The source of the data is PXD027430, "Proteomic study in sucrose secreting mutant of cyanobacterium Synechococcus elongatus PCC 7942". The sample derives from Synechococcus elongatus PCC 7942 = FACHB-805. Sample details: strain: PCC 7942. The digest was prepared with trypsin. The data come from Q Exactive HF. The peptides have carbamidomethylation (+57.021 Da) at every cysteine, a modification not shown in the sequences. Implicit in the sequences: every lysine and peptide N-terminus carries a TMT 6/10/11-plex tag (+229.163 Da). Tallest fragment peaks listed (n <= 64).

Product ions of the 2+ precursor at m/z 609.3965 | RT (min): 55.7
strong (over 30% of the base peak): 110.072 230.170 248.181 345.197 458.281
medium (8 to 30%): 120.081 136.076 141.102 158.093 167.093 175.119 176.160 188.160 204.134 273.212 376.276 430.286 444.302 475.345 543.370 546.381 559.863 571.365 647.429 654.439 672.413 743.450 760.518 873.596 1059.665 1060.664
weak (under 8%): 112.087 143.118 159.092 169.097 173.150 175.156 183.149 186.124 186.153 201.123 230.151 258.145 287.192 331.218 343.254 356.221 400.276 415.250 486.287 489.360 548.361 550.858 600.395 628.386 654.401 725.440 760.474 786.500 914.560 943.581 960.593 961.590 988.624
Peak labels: 475.345 = y2, 546.381 = y3, 647.429 = y4, 760.518 = y5, 873.596 = y6, 345.197 = b1, 458.281 = b2, 571.365 = b3, 672.413 = b4, 743.450 = b5, 550.858 = b6^2+, 654.401 = b4-18, 725.440 = b5-18, 430.286 = a2, 543.370 = a3, 600.395 = precursor-18^2+, 230.170 = cleaved tag
Interpretation: DLLTAKV (confidence 99%)
Mods: only the fixed ones
Calculated monoisotopic mass: 1216.7797 Da
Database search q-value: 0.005
Source protein: Pyruvate/2-oxoglutarate dehydrogenase complex dehydrogenase (E1) component (Synpcc7942_0143, Q31RZ4)